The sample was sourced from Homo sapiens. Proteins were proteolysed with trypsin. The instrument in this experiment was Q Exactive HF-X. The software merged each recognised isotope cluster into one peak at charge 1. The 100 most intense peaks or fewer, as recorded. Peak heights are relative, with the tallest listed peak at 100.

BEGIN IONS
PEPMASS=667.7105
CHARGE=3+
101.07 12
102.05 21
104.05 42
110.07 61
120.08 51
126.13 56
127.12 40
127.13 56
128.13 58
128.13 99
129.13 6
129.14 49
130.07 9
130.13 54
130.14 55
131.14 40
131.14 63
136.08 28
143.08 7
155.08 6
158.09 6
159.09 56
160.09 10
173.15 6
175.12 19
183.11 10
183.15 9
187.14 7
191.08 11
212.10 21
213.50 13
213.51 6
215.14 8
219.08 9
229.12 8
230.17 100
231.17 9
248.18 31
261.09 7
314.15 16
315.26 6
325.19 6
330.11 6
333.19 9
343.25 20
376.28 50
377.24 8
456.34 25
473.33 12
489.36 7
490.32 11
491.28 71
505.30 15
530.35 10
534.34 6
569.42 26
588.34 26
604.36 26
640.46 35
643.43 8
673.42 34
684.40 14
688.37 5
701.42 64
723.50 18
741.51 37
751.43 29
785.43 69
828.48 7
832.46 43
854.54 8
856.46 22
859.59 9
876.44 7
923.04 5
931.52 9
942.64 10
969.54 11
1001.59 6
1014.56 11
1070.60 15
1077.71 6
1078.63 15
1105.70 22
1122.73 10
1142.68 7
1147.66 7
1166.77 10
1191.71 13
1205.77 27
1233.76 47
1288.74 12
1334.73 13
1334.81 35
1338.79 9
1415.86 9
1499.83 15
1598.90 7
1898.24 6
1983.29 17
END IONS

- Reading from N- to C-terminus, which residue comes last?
  R, arginine.

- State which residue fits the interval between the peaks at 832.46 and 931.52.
  They sit 99.06 apart, and that matches valine (V) (residue mass 99.07).

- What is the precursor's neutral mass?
  The m/z less the proton mass (1.00728), all multiplied by 3, is 2000.110 Da.

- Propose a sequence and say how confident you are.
  (tmt)-FNPIMVTLAPNIQTGR
Confidence in the match: 0.99
Alternatives: none

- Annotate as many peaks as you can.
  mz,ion
230.17,cleaved tag
128.13,reporter ion
491.28,b2
785.43,y7
701.42,b4
131.14,reporter ion
128.13,reporter ion
126.13,reporter ion
127.13,reporter ion
130.14,reporter ion
130.13,reporter ion
120.08,imm F
129.14,reporter ion
832.46,b5
104.05,imm M
127.12,reporter ion
131.14,reporter ion
673.42,a4
588.34,b3
856.46,y8
175.12,y1
1070.60,y10
101.07,imm Q
1014.56,b7-H2O
969.54,y9
333.19,y3
231.17,cleaved tag+i
931.52,b6
377.24,b1
158.09,y1-NH3
129.13,reporter ion
325.19,internal NPI
688.37,y6